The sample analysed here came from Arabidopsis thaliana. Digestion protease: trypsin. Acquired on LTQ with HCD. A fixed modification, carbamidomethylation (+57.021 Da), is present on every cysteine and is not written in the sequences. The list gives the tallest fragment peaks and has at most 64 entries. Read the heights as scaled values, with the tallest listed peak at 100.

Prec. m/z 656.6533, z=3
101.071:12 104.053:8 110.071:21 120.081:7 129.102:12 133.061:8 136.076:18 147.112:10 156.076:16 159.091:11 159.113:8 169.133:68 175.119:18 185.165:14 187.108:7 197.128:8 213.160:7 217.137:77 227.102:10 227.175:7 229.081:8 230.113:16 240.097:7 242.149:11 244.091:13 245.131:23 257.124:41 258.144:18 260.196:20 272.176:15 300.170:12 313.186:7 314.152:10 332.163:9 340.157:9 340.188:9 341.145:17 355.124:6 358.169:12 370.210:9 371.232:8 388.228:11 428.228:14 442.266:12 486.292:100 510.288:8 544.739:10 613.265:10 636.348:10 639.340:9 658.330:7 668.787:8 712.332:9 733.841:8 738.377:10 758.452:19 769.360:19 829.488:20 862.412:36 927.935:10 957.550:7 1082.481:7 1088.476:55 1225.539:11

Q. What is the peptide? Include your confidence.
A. IMSVAIQHPGNNEELCR (99%)

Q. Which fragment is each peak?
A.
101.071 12 Q immonium
104.053 8 M immonium
110.071 21 H immonium
120.081 7 ?
129.102 12 ?
133.061 8 ?
136.076 18 ?
147.112 10 ?
156.076 16 ?
159.091 11 ?
159.113 8 ?
169.133 68 ?
175.119 18 y1
185.165 14 ?
187.108 7 ?
197.128 8 ?
213.160 7 ?
217.137 77 a2
227.102 10 ?
227.175 7 ?
229.081 8 ?
230.113 16 ?
240.097 7 ?
242.149 11 ?
244.091 13 ?
245.131 23 b2
257.124 41 ?
258.144 18 internal SVA
260.196 20 ?
272.176 15 ?
300.170 12 ?
313.186 7 internal AIQ
314.152 10 b3-H2O
332.163 9 b3
340.157 9 ?
340.188 9 ?
341.145 17 ?
355.124 6 ?
358.169 12 ?
370.210 9 ?
371.232 8 ?
388.228 11 ?
428.228 14 ?
442.266 12 ?
486.292 100 ?
510.288 8 ?
544.739 10 y9^2
613.265 10 y10^2
636.348 10 ?
639.340 9 ?
658.330 7 ?
668.787 8 y11-NH3^2
712.332 9 ?
733.841 8 y12^2
738.377 10 ?
758.452 19 ?
769.360 19 y13^2
829.488 20 ?
862.412 36 y15^2
927.935 10 y16^2
957.550 7 ?
1082.481 7 ?
1088.476 55 y9
1225.539 11 y10